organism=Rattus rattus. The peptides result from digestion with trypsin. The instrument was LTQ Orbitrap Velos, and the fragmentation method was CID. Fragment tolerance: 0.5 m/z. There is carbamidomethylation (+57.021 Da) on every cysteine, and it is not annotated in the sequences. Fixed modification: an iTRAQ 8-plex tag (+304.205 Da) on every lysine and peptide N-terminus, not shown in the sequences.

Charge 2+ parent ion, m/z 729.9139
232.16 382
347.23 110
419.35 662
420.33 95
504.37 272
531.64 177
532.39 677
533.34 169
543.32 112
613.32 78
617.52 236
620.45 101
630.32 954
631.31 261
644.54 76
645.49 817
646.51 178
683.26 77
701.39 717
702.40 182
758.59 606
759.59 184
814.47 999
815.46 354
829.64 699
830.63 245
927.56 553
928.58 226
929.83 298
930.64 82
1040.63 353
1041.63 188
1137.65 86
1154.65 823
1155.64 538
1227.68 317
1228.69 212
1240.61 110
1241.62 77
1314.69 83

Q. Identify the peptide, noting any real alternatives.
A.
* NLILAPGEDGR, confident

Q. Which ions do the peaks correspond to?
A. 232.16 (y(2)), 347.23 (y(3)), 419.35 (b(1)), 420.33 (b(1) 13C), 504.37 (a(2)), 532.39 (b(2)), 533.34 (y(5)), 613.32 (y(6)-NH3), 617.52 (a(3)), 630.32 (y(6)), 631.31 (y(6) 13C), 645.49 (b(3)), 646.51 (b(3) 13C), 683.26 (y(7)-H2O), 701.39 (y(7)), 702.40 (y(7) 13C), 758.59 (b(4)), 759.59 (b(4) 13C), 814.47 (y(8)), 815.46 (y(8) 13C), 829.64 (b(5)), 830.63 (b(5) 13C), 927.56 (y(9)), 928.58 (y(9) 13C), 1040.63 (y(10)), 1041.63 (y(10) 13C), 1227.68 (b(9)), 1228.69 (b(9) 13C)

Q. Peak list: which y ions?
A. y2, y3, y5, y6, y7, y8, y9 and y10.